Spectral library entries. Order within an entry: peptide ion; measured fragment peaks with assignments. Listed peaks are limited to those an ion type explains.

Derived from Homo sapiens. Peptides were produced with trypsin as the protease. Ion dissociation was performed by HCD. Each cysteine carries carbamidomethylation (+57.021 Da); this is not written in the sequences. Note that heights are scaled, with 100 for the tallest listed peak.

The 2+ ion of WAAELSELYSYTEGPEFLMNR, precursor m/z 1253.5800
175.119 28 (y1)
201.087 6 (int AE)
201.123 13 (int LS)
258.122 18 (b2)
272.125 7 (int AAE)
289.160 13 (y2)
314.171 13 (int AEL)
329.160 7 (b3)
330.164 8 (int ELS)
385.208 7 (int AAEL)
420.202 18 (y3)
458.202 17 (b4)
533.286 13 (y4)
571.283 7 (b5)
680.349 19 (y5)
769.359 6 (b7-18)
787.358 16 (b7)
900.436 8 (b8)
906.442 20 (y7)
946.445 8 (y8-17)
963.471 75 (y8)
1092.512 27 (y9)
1193.562 64 (y10)
1356.623 46 (y11)
1443.658 100 (y12)
1606.719 100 (y13)
1719.805 46 (y14)
1935.887 54 (y16)
2048.941 23 (y17)
Assignment confidence: very high, 99%

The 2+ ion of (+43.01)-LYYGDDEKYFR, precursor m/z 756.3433
120.081 2 (immonium F)
129.102 29 (a1)
136.076 100 (immonium Y)
157.097 19 (b1)
175.119 13 (y1)
320.159 10 (b2)
322.188 5 (y2)
336.121 2 (int YGD)
485.251 9 (y3)
486.724 1 (y7(2+))
515.235 7 (y8(2+))
596.763 6 (y9(2+))
597.264 7 (y9(2+)+i)
613.341 8 (y4)
724.374 2 (y5-18)
742.386 15 (y5)
857.416 12 (y6)
972.433 2 (y7)
1012.440 2 (y8-17)
1029.460 36 (y8)
1192.528 23 (y9)
1355.591 3 (y10)
Assignment confidence: very high, 99%

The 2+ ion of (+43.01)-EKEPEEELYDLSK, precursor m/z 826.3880
129.102 100 (y1-18)
130.086 12 (y1-17)
136.076 29 (immonium Y)
147.113 16 (y1)
216.135 3 (y2-18)
234.145 14 (y2)
283.139 2 (b2-18)
301.153 4 (b2)
347.229 4 (y3)
356.145 8 (int EPE)
412.179 14 (b3-18)
413.171 9 (b3-17)
430.196 11 (b3)
462.255 5 (y4)
485.191 10 (int EPEE)
611.795 4 (y10(2+))
625.320 11 (y5)
738.403 7 (y6)
996.490 4 (y8)
1222.584 38 (y10)
1333.628 3 (y11-18)
Assignment confidence: very high, 99%

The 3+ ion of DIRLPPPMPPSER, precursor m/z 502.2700
102.055 6 (immonium E)
104.053 3 (immonium M)
175.119 15 (y1)
189.087 2 (int SE-28)
195.113 2 (int PP)
201.124 3 (a2)
217.082 2 (int SE)
244.627 4 (y4(2+))
249.656 3 (b4(2+))
293.153 48 (y5(2+))
298.182 80 (b5(2+))
346.709 80 (b6(2+))
385.219 3 (b3)
395.235 32 (b7(2+))
470.240 2 (y4-18)
488.247 38 (y4)
498.304 38 (b4)
567.291 3 (y5-18)
585.300 100 (y5)
595.357 8 (b5)
716.340 8 (y6)
813.393 17 (y7)
892.509 9 (a8)
920.503 20 (b8)
Assignment confidence: very high, 99%

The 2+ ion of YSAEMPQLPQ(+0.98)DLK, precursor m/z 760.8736
129.103 23 (y1-18)
130.087 7 (y1-17)
131.082 5 (int SA-28)
136.076 70 (immonium Y)
147.114 8 (y1)
159.077 17 (int SA)
198.125 3 (int PQ-28)
201.088 25 (int AE)
223.109 24 (a2)
226.119 32 (int PQ)
227.102 4 (int PQ(+0.98))
233.093 55 (b2-18)
251.104 16 (b2)
260.198 27 (y2)
261.093 7 (int EM)
270.109 13 (int SAE-18)
288.121 38 (int SAE)
304.131 36 (b3-18)
322.139 6 (b3)
332.128 6 (int AEM)
339.204 23 (int PQL)
375.225 5 (y3)
419.164 3 (int SAEM)
423.187 7 (a4)
451.186 15 (b4)
455.215 19 (int LPQ(+0.98)D)
470.261 7 (y8(2+))
565.303 5 (int PQLPQ(+0.98))
583.316 8 (y5-18)
601.322 92 (y5)
680.333 19 (int PQLPQ(+0.98)D)
714.410 20 (y6)
939.523 100 (y8)
1070.568 22 (y9)
Assignment confidence: very high, 99%

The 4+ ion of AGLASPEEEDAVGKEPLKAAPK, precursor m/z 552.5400
101.071 5 (a2)
102.055 7 (immonium E)
129.066 7 (b2)
129.103 28 (y1-18)
147.113 6 (y1)
226.155 7 (y2-18)
228.135 9 (int AVG)
242.150 24 (b3)
244.166 14 (y2)
285.193 5 (int VGK)
362.739 5 (y7(2+))
519.820 10 (y10(2+))
569.354 5 (y11(2+))
603.319 100 (y17(3+))
604.873 6 (y12(2+))
632.331 22 (y18(3+))
662.385 8 (y13(2+))
724.472 13 (y7)
726.907 7 (y14(2+))
791.428 11 (y15(2+))
853.515 5 (y8)
855.950 13 (y16(2+))
904.477 18 (y17(2+))
1038.633 4 (y10)
Assignment confidence: high, 90%